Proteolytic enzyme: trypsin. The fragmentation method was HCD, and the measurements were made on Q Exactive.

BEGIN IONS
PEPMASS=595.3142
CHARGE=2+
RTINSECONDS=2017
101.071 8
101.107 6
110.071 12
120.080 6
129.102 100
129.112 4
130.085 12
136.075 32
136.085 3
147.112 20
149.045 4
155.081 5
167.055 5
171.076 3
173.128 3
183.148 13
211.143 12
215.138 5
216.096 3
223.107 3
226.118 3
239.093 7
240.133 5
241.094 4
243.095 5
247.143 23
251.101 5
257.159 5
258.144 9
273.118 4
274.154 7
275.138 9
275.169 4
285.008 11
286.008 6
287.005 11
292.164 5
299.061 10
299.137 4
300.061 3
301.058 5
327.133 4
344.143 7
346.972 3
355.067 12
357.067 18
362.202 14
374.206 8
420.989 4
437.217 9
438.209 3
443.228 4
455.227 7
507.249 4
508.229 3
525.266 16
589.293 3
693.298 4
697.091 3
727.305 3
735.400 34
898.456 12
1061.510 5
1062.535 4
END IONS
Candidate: KYYPLYSQK
Posterior probability: 0.50
Next best: KYYPIYSQK - 0.50
The I/L forms fit the peaks equally well.
Observed mass: 1188.614 Da
Fragment assignments, taking the likeliest candidate: 101.071 immonium Q; 101.107 a1; 129.102 y1-H2O; 130.085 y1-NH3; 136.075 immonium Y; 147.112 y1; 257.159 y2-H2O; 258.144 y2-NH3; 274.154 b2-H2O; 275.138 b2-NH3; 275.169 y2; 292.164 b2; 362.202 y3; 374.206 int YPL; 437.217 b3-H2O; 455.227 b3; 507.249 y4-H2O; 525.266 y4; 589.293 int PLYSQ; 735.400 y6; 898.456 y7; 1061.510 y8